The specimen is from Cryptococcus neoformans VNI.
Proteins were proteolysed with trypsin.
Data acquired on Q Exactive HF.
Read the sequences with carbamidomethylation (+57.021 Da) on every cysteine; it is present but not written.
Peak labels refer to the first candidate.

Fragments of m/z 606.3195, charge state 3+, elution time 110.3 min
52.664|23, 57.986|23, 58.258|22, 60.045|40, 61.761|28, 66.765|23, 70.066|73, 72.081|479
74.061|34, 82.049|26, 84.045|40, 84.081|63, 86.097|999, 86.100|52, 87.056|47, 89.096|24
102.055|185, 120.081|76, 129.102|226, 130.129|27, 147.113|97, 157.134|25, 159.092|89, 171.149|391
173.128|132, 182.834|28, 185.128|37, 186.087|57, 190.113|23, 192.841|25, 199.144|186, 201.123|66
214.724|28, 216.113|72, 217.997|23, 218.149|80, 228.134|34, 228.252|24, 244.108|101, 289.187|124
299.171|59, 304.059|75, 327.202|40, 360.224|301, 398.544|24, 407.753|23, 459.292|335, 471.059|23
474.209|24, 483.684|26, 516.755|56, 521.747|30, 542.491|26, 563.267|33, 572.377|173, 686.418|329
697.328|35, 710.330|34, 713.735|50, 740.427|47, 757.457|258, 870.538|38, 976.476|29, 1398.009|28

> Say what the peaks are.
147.11 → y1 +K
74.06 → y1^2
218.15 → y2 +A
289.19 → y3 +A
360.22 → y4 +A
459.29 → y5 +V
572.38 → y6 +L
686.42 → y7 +N
757.46 → y8 +A
870.54 → y9 +L
244.11 → b2 +GW
474.21 → b8^2
129.10 → y1-H2O
201.12 → y2-NH3
740.43 → y8-NH3
521.75 → b9-H2O^2
216.11 → a2
157.13 → int(LA-CO)
185.13 → int(LA)
186.09 → int(AN)
228.13 → int(NL)
299.17 → int(LAN)
327.20 → int(NLV)
60.05 → immonium S
72.08 → immonium V
84.05 → immonium E-H2O
84.08 → immonium K-NH3
86.10 → immonium L/I
87.06 → immonium N
102.06 → immonium E
159.09 → immonium W

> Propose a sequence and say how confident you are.
#1 GWKETEESLANLVAAAK | confident, 99%

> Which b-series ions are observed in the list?
b2 and b8.